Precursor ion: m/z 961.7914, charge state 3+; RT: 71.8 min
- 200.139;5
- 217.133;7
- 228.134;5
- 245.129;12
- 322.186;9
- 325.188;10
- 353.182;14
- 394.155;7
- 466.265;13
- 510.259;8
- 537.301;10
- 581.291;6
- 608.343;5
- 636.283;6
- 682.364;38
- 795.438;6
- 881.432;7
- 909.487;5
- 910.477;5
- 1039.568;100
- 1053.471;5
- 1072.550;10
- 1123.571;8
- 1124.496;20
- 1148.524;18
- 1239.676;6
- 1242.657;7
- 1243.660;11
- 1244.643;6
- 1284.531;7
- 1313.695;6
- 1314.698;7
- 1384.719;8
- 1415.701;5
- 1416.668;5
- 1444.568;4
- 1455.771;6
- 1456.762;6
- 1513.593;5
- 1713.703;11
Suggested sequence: [Gln->pyro-Glu]-QGLLDAYHDGAC[Carbamidomethyl]C[Carbamidomethyl]SLSIPFIPQNPAR
How sure: probable
Close rivals: none
PTMs: cyclisation to pyroglutamate on the N-terminus, carbamidomethylation on C12 and carbamidomethylation on C13
Chemical formula: C126H191N35O39S2
Precursor error: +1.5 ppm
Intensity explained: 55%
Bond coverage: 11 of 25
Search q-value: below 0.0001
Source protein: Nuclear RNA export factor 1 (NXF1, Q9UBU9)
Location: 404-429
Organism: Homo sapiens
Peak assignments:
- 200.139;5 n/a
- 217.133;7 int PF-CO
- 228.134;5 n/a
- 245.129;12 int PF
- 322.186;9 n/a
- 325.188;10 n/a
- 353.182;14 n/a
- 394.155;7 n/a
- 466.265;13 n/a
- 510.259;8 b5
- 537.301;10 n/a
- 581.291;6 b6
- 608.343;5 n/a
- 636.283;6 n/a
- 682.364;38 y6
- 795.438;6 y7
- 881.432;7 b8
- 909.487;5 n/a
- 910.477;5 n/a
- 1039.568;100 y9
- 1053.471;5 b10
- 1072.550;10 n/a
- 1123.571;8 n/a
- 1124.496;20 b11
- 1148.524;18 n/a
- 1239.676;6 y11
- 1242.657;7 n/a
- 1243.660;11 n/a
- 1244.643;6 n/a
- 1284.531;7 b12
- 1313.695;6 n/a
- 1314.698;7 n/a
- 1384.719;8 n/a
- 1415.701;5 n/a
- 1416.668;5 n/a
- 1444.568;4 b13
- 1455.771;6 n/a
- 1456.762;6 n/a
- 1513.593;5 b14-H2O
- 1713.703;11 b16-H2O

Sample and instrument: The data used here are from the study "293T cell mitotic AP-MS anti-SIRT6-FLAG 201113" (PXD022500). This one is from Homo sapiens. Protein digestion was performed with trypsin. Acquired on Q Exactive HF with HCD.